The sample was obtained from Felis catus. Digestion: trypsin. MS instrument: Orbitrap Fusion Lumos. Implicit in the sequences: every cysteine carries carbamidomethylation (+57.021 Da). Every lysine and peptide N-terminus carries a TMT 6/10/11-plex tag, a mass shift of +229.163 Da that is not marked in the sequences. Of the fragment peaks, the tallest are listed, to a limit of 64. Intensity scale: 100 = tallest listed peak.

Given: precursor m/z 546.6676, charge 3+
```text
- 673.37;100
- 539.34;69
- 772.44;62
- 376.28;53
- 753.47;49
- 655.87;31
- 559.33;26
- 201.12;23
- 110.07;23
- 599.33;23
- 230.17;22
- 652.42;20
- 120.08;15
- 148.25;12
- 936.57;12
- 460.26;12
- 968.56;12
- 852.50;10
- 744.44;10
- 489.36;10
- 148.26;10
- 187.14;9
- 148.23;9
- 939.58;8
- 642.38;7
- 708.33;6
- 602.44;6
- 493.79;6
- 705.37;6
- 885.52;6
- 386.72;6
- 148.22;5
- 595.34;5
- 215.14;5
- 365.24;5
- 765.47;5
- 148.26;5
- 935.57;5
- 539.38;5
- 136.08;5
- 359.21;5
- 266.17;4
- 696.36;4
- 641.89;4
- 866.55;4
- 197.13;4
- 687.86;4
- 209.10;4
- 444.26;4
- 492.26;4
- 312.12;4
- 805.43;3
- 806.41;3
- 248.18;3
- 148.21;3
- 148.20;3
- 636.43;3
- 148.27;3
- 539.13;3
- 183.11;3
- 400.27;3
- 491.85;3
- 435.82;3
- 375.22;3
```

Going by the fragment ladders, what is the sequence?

The precursor m/z of 546.6676 at charge 3+ translates to a neutral mass of 1636.981 Da.

y series, read from the C-terminus, starting from water plus a proton (19.018):
y1 376.28: +357.26 = K(+229.16)
y2 539.34: +163.06 = Y
y3 652.42: +113.08 = L/I
y4 753.47: +101.05 = T
y5 866.55: +113.08 = L/I
MH+ minus the last y ion: 771.44 = a stretch that the mass alone does not identify

b series, read from the N-terminus, beginning at a proton (1.007):
b1 359.21: +358.20 = E with the terminal +229.16
b2 460.26: +101.05 = T
b3 559.33: +99.07 = V
b4 673.37: +114.04 = N
b5 772.44: +99.07 = V
b6 885.52: +113.08 = L/I

The peptide assignment is ETVNVITLYK, for which the calculated mass is 1636.981 Da. Caveat: nothing in these steps tells L from I.

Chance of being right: 99%
Fragment matches:
mz,ion
136.08,imm(Y)
183.11,int TV-H2O
187.14,int IT-CO
197.13,int IT-H2O
201.12,int TV
215.14,int IT
230.17,tag ion
359.21,b1
376.28,y1
460.26,b2
539.34,y2
559.33,b3
652.42,y3
673.37,b4
744.44,a5
753.47,y4
772.44,b5
866.55,y5
885.52,b6
968.56,b7-H2O